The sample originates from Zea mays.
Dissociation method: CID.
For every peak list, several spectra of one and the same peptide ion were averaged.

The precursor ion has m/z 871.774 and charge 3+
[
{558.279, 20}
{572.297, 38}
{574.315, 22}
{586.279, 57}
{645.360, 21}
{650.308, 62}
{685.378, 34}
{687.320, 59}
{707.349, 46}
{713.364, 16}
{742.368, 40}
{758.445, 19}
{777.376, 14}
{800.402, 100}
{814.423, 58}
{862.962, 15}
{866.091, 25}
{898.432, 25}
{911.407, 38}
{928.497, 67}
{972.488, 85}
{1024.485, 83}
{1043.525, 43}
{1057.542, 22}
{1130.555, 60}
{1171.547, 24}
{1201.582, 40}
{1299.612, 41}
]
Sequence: YPSITYADLFQLASATAIEEAGGPK
Conf.: probable, 90%
Elemental formula: C119H181N27O39
Calculated monoisotopic mass: 2612.3010 Da
Backbone bonds with an ion: 11 of 24
Peak annotations: 800.402: y8, 972.488: y10, 1024.485: b9, 1130.555: y12, 687.320: y7, 1043.525: y11, 1299.612: b11, 1201.582: y13, 911.407: b8, 866.091: precursor-NH3^3, 1171.547: b10, 558.279: y6, 713.364: y15-NH3^2